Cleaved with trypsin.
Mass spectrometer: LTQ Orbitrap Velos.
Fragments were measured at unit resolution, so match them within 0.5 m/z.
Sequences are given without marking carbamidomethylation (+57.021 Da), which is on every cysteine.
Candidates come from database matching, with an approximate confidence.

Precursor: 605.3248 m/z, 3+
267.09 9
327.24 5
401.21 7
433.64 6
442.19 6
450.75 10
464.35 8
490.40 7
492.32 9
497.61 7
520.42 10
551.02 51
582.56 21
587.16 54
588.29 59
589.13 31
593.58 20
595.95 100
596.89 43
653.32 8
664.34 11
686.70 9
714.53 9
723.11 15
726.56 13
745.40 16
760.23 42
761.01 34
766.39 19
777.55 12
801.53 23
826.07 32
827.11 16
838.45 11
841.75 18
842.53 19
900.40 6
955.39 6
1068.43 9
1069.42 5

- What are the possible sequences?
  MYFDK(+8)YVLK(+8)PATEGK(+8)
How sure: firm
Other possibilities: n/a

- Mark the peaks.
  267.09 [a2] | 492.32 [b12^3] | 686.70 [y12^2 or b11^2] | 760.23 [y13^2] | 838.45 [b6-H2O] | 955.39 [b7] | 1068.43 [b8] | 1069.42 [b8 13C]

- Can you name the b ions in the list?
  b7, b8 and b12.

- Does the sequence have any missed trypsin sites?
  No, none.

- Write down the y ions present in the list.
  y13.

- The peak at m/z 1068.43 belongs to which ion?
  The peak at m/z 1068.43 is the ion b8, which here means the first 8 residues (MYFDKYVL), charge 1+.